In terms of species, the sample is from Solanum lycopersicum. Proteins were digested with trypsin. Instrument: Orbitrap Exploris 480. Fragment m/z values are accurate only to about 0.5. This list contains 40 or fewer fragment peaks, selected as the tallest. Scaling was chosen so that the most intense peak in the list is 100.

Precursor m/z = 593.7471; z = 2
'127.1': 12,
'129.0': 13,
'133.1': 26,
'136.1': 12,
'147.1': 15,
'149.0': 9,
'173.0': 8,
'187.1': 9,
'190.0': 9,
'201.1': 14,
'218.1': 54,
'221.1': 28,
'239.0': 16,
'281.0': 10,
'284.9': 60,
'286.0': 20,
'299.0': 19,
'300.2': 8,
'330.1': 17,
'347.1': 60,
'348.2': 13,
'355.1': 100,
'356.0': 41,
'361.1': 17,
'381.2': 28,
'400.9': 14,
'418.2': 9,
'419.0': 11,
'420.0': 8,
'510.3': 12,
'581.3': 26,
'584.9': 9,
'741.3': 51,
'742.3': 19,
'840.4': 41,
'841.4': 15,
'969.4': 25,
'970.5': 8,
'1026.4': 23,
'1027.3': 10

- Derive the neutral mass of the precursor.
  1185.480 Da, where the mass equals 2 times (m/z − 1.00728).

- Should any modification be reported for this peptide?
  Yes. Modification(s): carbamidomethylation on C1 and carbamidomethylation on C5.

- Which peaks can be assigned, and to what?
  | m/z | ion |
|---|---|
| 129.0 | y1-H2O |
| 133.1 | a1 |
| 136.1 | imm. Y |
| 147.1 | y1 |
| 190.0 | a2 |
| 201.1 | y2-NH3 or b2-NH3 |
| 218.1 | y2 or b2 |
| 347.1 | b3 |
| 381.2 | y3 |
| 418.2 | a4 |
| 510.3 | y4 |
| 581.3 | y5 |
| 584.9 | p-H2O++ |
| 741.3 | y6 |
| 742.3 | y6 isotope |
| 840.4 | y7 |
| 841.4 | y7 isotope |
| 969.4 | y8 |
| 970.5 | y8 isotope |
| 1026.4 | y9 |
| 1027.3 | y9 isotope |

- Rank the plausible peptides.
  C(cam)GEVC(cam)AEYAK [confident]

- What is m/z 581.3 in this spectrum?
  For m/z 581.3, the assignment is y5: the last 5 residues (AEYAK), charge 1+.